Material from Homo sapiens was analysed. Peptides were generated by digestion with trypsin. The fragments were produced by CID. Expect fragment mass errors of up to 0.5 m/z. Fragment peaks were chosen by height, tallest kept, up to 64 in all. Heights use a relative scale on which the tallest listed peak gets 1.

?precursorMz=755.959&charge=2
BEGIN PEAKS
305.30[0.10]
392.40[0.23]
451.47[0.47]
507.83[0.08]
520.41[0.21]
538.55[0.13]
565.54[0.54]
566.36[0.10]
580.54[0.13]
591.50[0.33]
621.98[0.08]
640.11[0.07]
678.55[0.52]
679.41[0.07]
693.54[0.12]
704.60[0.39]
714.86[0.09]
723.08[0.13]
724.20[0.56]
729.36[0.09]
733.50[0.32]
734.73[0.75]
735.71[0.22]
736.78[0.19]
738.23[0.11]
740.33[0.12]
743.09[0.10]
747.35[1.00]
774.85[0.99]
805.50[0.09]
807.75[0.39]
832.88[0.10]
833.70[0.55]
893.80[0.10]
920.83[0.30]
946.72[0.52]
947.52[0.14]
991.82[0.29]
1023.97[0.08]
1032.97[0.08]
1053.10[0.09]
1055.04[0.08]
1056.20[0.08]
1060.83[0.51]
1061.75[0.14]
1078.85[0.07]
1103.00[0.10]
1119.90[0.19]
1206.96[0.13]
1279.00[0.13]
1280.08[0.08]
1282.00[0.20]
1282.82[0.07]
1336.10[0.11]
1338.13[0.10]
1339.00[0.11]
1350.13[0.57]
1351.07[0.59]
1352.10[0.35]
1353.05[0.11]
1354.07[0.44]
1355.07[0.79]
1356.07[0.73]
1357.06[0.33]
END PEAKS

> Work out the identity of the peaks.
451.47 y1 +K[TMTpro]
565.54 y2 +N
678.55 y3 +L
807.75 y4 +E
920.83 y5 +L
991.82 y6 +A
1119.90 y7 +Q
392.40 b1 +[TMTpro]-S
520.41 b2 +Q
591.50 b3 +A
704.60 b4 +L
833.70 b5 +E
946.72 b6 +L
1060.83 b7 +N
747.35 prec-H2O 2+
566.36 y2 M+1
679.41 y3 M+1
1061.75 b7 M+1

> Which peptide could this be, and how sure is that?
[TMTpro]-SQALELNK[TMTpro]
Confidence in the match: 99%